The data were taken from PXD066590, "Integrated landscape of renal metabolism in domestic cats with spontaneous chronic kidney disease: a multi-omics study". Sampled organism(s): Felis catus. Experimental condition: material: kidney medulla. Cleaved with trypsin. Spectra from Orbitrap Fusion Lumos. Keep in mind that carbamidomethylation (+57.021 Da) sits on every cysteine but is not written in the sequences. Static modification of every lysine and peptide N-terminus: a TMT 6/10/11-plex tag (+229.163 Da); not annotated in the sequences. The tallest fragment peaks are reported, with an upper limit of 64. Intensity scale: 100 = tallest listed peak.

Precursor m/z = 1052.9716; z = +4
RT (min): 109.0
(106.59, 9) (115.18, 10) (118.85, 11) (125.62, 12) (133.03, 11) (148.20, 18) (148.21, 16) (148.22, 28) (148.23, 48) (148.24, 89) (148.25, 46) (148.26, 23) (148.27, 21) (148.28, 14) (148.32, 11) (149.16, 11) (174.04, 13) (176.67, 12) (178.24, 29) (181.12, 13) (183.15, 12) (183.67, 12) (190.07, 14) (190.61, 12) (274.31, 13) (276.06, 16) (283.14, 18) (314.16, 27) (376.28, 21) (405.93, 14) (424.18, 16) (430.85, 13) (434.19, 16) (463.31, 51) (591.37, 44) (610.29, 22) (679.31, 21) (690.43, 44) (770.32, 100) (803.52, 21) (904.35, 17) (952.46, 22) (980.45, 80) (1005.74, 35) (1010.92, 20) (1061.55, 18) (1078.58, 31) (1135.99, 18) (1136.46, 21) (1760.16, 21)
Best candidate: YGCCPIPNAVCCSDHLHCCPQDTVCDLVQSK 0.90
Molecular formula: C167[13C]8H276N48[15N]2O56S7 | Monoisotopic mass: 4207.8540 Da | Mass error: +0.8 ppm | Intensity explained: 41% | Cleavages seen: 11 of 30 | Residues whose order the peaks leave open: Y1-C3, P5-I6, P7-H15, L16-H17, C18-V24, C25-D26
Identified fragments: y1 = 376.28 | y2 = 463.31 | y3 = 591.37 | y4 = 690.43 | y5 = 803.52 | y7 = 1078.58 | b3 = 610.29 | b4 = 770.32 | b6 = 980.45 | b15^2 = 1010.92 | b17^2 = 1135.99 | y7-NH3 = 1061.55 | a6 = 952.46 | internal PNA = 283.14